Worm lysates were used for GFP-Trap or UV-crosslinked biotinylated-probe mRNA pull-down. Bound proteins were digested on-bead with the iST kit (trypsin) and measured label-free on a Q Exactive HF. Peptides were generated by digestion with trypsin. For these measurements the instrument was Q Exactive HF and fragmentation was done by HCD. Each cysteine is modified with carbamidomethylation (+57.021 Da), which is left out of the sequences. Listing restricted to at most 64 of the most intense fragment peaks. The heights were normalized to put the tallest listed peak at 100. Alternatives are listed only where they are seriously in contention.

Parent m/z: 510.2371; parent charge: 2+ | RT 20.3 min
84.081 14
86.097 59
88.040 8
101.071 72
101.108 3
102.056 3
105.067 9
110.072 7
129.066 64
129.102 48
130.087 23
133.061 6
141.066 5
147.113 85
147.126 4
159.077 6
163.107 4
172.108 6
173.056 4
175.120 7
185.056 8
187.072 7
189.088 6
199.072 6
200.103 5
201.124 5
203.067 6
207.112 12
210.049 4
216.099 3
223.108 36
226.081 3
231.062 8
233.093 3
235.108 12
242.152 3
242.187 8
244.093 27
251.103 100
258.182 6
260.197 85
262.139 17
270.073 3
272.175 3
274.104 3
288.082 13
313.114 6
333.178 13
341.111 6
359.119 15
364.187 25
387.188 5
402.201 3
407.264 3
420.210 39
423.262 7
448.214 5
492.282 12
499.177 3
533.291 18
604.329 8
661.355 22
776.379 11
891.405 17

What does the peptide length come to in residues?
11 residues long.

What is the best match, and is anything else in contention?
1. GADDGAISADK (confidence 0.99)

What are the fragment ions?
y1 at 147.113, y2 at 262.139, y3 at 333.178, y4 at 420.210, y5 at 533.291, y6 at 604.329, y7 at 661.355, y8 at 776.379, y9 at 891.405, b2 at 129.066, b3 at 244.093, b4 at 359.119, y1-H2O at 129.102, y1-NH3 at 130.087, y4-H2O at 402.201, b3-H2O at 226.081, b4-H2O at 341.111, a2 at 101.071, a3 at 216.099, int SA-H2O at 141.066, int SA at 159.077, int DG at 173.056, int AD at 187.072, int IS at 201.124, int DD-CO at 203.067, int DD at 231.062, int GAI at 242.152, int SAD at 274.104, int DDG at 288.082, int ISAD at 387.188, Imm-K-NH3 at 84.081, Imm-L/I at 86.097, Imm-D at 88.040, Imm-K at 101.108

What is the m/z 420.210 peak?
Identity of m/z 420.210: y4 - the last 4 residues (SADK), charge 1+.

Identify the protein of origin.
Uncharacterized protein B0416.5 (B0416.5, Q11073, Caenorhabditis elegans), residues 2 to 12.

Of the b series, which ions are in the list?
b2, b3 and b4.